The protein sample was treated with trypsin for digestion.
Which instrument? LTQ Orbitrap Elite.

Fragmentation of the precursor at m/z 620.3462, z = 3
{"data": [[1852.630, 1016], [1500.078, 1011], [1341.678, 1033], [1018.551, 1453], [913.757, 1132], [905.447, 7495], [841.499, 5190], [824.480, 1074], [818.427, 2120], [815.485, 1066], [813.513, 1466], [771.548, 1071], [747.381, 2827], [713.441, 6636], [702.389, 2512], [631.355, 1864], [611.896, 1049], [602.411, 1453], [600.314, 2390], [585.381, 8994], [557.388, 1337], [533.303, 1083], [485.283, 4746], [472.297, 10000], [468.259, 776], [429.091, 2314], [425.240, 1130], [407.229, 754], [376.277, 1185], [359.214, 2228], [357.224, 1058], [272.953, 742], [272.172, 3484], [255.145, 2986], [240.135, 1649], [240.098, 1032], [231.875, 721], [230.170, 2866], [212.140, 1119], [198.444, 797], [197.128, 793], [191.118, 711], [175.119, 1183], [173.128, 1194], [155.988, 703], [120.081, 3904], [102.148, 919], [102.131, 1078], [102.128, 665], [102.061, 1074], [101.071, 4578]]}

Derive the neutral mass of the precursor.
1858.017 Da [(m/z − 1.00728) × 3].

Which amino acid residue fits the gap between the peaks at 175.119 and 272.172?
Gap: 97.053 | Match: proline (P) | Residue mass: 97.053

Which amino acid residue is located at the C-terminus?
Arginine [R].

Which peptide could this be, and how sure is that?
(tmt)-ELLQQISAFDNVPR
Estimated confidence: 99%

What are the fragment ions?
y1 175.119, y2 272.172, y4 485.283, y5 600.314, y6 747.381, y8 905.447, b1 359.214, b2 472.297, b3 585.381, b4 713.441, b5 841.499, y2-NH3 255.145, y4-NH3 468.259, b5-NH3 824.480, a3 557.388, internal VP 197.128, Imm-Q 101.071, Imm-F 120.081, cleaved tag 230.170